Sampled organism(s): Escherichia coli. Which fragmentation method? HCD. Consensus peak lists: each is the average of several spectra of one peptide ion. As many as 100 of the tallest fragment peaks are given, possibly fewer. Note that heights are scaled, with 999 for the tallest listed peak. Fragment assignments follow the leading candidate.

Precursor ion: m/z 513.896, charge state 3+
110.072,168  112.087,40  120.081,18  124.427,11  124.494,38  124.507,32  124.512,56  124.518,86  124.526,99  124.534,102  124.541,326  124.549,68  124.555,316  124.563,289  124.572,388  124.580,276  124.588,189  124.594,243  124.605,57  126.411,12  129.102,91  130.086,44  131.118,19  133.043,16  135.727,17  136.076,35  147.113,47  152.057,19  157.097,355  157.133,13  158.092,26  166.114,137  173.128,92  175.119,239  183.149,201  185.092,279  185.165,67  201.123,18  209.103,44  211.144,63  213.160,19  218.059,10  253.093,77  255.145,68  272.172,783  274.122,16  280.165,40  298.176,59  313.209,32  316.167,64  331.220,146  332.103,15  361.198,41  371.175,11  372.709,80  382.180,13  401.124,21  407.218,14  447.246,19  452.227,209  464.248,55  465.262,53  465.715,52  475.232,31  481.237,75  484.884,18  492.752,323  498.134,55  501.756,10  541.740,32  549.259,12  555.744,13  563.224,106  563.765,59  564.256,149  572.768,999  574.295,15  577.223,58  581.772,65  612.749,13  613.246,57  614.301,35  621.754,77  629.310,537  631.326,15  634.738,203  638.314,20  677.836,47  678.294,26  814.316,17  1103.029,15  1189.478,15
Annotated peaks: 175.119 y1; 331.220 y2; 166.114 y2^2+; 631.326 y5; 316.167 y5^2+; 372.709 y6^2+; 541.740 y9^2+; 621.754 y10^2+; 678.294 y11^2+; 484.884 y12^3+; 185.092 b2; 298.176 b3; 158.092 y1-17; 313.209 y2-18; 614.301 y5-17; 407.218 y7-98^2+; 492.752 y9-98^2+; 572.768 y10-98^2+; 612.749 y10-18^2+; 613.246 y10-17^2+; 629.310 y11-98^2+; 677.836 y12-98^2+; 280.165 b3-18; 157.097 a2; 481.237 precursor-98^3+; 332.103 int. C[Carbamidomethyl]GN; 371.175 int. PIC[Carbamidomethyl]; 112.087 immonium R-17; 133.043 immonium C(cam)
Candidate peptides:
* SPIC[Carbamidomethyl]GNS[Phospho]IGQDRR (99%)
Modified residues: carbamidomethylation on C4 and phosphorylation on S7
Theoretical neutral mass: 1538.6661 Da
Taxon: Escherichia coli
Order taken from the database: G5-S7, G9-D11